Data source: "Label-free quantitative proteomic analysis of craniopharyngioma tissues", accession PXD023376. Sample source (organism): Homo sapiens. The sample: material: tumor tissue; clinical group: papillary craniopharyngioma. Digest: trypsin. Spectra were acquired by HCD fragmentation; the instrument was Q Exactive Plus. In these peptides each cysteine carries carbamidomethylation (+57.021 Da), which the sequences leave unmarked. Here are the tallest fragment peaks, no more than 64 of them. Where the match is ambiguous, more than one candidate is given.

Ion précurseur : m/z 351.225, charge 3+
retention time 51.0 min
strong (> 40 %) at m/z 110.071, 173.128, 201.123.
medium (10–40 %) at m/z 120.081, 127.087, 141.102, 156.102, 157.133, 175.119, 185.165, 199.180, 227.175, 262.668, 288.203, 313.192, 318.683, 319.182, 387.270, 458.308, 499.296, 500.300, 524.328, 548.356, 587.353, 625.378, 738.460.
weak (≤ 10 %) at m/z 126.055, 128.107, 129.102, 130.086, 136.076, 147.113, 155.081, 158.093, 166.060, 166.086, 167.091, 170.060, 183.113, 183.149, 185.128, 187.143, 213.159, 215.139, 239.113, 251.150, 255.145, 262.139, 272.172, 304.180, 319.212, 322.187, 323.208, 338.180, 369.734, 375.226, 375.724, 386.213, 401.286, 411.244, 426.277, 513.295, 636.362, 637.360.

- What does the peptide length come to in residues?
  Its length is 9 residues.

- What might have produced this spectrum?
  SIILTHVIR (prob. 99%)

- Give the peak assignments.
  y(1)	175.119
y(2)	288.203
y(3)	387.270
y(4)	524.328
y(4)++	262.668
y(5)	625.378
y(5)++	313.192
y(6)	738.460
y(6)++	369.734
y(7)++	426.277
b(2)	201.123
y(1)-NH3	158.093
b(2)-H2O	183.113
a(2)	173.128
internal VI-CO	185.165
internal LT-CO	187.143
internal II-CO	199.180
internal VI	213.159
internal LT	215.139
internal II	227.175
internal TH	239.113
internal THV	338.180
Imm-H	110.071

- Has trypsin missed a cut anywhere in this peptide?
  Zero missed sites.

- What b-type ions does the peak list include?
  b2.

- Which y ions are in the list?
  y1, y2, y3, y4, y5, y6 and y7.

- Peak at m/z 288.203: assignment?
  The ion y(2) gives the peak at m/z 288.203; it corresponds to the last 2 residues (IR), charge 1+.